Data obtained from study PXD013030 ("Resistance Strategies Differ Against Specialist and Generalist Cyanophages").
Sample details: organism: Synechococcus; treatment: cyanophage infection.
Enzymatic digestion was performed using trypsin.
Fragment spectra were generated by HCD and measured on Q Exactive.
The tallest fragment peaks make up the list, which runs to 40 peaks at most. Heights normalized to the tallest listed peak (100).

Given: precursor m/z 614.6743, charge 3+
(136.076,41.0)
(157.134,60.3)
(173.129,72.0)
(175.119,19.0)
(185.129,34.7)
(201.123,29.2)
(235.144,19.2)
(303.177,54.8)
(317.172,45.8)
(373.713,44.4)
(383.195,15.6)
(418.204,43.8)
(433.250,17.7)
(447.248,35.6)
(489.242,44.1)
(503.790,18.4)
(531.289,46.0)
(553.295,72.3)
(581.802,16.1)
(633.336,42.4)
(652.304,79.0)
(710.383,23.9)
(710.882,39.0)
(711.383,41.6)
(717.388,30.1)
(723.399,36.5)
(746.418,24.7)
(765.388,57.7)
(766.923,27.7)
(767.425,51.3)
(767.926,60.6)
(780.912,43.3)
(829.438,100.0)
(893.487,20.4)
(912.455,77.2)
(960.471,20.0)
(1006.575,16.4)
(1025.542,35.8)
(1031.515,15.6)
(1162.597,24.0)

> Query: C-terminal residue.
The residue is arginine (R).

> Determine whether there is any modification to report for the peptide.
No, none.

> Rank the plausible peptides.
LAPDGLLHLFLYADAGR, 90%

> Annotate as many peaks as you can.
136.076 -> immonium Y, 157.134 -> a2, 175.119 -> y1, 185.129 -> b2, 303.177 -> y3, 383.195 -> y7²⁺, 418.204 -> y4, 489.242 -> y5, 553.295 -> y15³⁺, 581.802 -> y10²⁺, 633.336 -> int(PDGLLH), 652.304 -> y6, 723.399 -> y13²⁺, 765.388 -> y7, 780.912 -> y14²⁺, 829.438 -> y15²⁺, 912.455 -> y8, 1025.542 -> y9, 1162.597 -> y10
Probably co-isolated: YVSYALLAGDASVLQDR (3+, m/z 614.32): 531.289 -> y4, 717.388 -> y6, 960.471 -> y9, 1031.515 -> y10